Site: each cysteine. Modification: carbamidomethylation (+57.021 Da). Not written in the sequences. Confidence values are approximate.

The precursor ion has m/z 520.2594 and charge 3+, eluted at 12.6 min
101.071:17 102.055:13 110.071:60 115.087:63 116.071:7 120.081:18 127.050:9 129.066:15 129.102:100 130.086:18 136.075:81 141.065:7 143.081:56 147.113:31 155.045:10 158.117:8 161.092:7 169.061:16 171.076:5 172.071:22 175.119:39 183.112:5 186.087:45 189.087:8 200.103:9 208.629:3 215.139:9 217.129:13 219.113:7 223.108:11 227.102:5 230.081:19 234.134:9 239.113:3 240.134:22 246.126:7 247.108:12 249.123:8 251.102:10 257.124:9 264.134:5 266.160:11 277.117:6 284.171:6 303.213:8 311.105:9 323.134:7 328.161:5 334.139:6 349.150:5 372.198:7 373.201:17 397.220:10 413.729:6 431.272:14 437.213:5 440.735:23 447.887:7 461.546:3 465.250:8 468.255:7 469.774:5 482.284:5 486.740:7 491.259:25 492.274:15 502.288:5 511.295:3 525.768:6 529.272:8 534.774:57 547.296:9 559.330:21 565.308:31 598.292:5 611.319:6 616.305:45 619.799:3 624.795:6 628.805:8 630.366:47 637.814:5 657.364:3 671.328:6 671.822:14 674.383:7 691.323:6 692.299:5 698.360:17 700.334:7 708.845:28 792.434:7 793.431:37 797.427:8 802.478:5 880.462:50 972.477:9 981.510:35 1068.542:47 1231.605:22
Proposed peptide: AAGQYSTSYAQQKR (0.99)
Modified residues: none
Error: +1.8 ppm
Share of listed intensity explained: 55%
Measured neutral mass: 1557.756 Da
Fragment matches:
  175.119 y1
  303.213 y2
  431.272 y3
  559.330 y4
  630.366 y5
  793.431 y6
  397.220 y6(2+)
  880.462 y7
  440.735 y7(2+)
  981.510 y8
  491.259 y8(2+)
  1068.542 y9
  534.774 y9(2+)
  1231.605 y10
  616.305 y10(2+)
  708.845 y12(2+)
  143.081 b2
  200.103 b3
  328.161 b4
  525.768 y9-H2O(2+)
  671.328 y11-H2O(2+)
  671.822 y11-NH3(2+)
  700.334 y12-NH3(2+)
  115.087 a2
  129.066 internal AG
  161.092 internal ST-CO
  171.076 internal ST-H2O
  186.087 internal GQ
  189.087 internal ST
  223.108 internal YS-CO
  251.102 internal YS
  257.124 internal QQ
  349.150 internal GQY
  101.071 imm(Q)
  136.075 imm(Y)

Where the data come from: Sample from Homo sapiens. Sample details: material: right atrium biopsy; clinical group: mitral valve regurgitation; fraction: 2. Digestion enzyme: trypsin. Acquisition: HCD on Q Exactive.